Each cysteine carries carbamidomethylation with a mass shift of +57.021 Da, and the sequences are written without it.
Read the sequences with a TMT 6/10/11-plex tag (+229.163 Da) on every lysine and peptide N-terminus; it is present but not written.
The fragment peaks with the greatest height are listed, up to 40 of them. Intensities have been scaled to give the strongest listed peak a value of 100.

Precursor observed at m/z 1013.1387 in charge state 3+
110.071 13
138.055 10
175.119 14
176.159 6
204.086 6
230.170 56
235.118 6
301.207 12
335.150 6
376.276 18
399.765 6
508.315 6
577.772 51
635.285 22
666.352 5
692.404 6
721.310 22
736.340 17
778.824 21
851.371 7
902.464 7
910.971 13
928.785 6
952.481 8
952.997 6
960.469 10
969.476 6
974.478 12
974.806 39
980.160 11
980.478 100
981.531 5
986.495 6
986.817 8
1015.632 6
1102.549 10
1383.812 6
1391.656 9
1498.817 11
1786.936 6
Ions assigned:
  175.119 y(1)
  230.170 tag ion
  301.207 b(1)
  335.150 y(2)
  508.315 b(5) 2+
  577.772 y(9) 2+
  635.285 y(10) 2+
  692.404 b(9)-H3PO4 2+
  721.310 y(12) 2+
  736.340 y(6)
  778.824 y(13) 2+
  851.371 y(7)
  980.478 precursor-H3PO4 3+
  1102.549 b(16)-H3PO4 2+
  1498.817 b(10)-H3PO4
Top hit: AVKEEALS[Phospho]DDGDDFRDSLSNCR (90%)
PTMs: phosphorylation on S8
Chemical formula: C116[13C]8H200N33[15N]2O49PS
Calculated mass: 3036.3902 Da
Error: +1.4 ppm
Explained intensity: 61%
Backbone bonds with an ion: 10 of 21
Order not shown by the fragments: V2-E5, A6-D9, G11-D12, F14-R15, S17-N20

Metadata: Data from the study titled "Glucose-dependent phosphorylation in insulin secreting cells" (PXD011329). Taxonomy: Rattus norvegicus. Sample details: strain: INS-1E; material: cell lysate; medium: Krebs-Ringer bicarbonate HEPES buffer; extract: TiO2 phosphopeptide-enriched; multiplexed conditions: high glucose 16.7 mM and low glucose 2.5 mM at 5, 30 and 60 min. Proteolytic enzyme: trypsin. The instrument in this experiment was LTQ Orbitrap Elite.